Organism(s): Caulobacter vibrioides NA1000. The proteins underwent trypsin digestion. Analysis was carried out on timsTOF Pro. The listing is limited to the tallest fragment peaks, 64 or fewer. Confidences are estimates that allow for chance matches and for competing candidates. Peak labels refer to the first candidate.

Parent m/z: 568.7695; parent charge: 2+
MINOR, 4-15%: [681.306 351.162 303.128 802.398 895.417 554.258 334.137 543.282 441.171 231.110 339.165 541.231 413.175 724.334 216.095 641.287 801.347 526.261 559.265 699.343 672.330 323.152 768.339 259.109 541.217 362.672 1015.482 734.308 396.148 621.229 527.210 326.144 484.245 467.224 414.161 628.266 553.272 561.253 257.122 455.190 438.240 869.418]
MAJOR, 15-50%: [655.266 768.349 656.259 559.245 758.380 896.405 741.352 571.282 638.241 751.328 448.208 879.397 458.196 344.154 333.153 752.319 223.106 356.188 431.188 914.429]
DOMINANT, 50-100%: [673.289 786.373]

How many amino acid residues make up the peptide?
A total of 10 residues.

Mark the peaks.
216.095,b2
223.106,y2
257.122,internal-QQ
303.128,b3
326.144,internal-QSQ-18
333.153,y3-18
334.137,y3-17
344.154,internal-QSQ
351.162,y3
356.188,internal-QNI
413.175,b4-18
414.161,b4-17
431.188,b4
458.196,internal-SQQN
541.231,b5-18
559.245,b5
656.259,b6-17
673.289,b6
758.380,a7
768.349,b7-18
786.373,b7
896.405,b8-18
914.429,b8

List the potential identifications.
- SQSQQNIQFG 0.99

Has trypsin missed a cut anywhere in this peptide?
No missed sites.

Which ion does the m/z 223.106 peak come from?
The peak at m/z 223.106 is assigned to y2, which represents the last 2 residues (FG), charge 1+.

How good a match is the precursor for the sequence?
Calculated m/z 568.7702 implies an error of -1.2 ppm.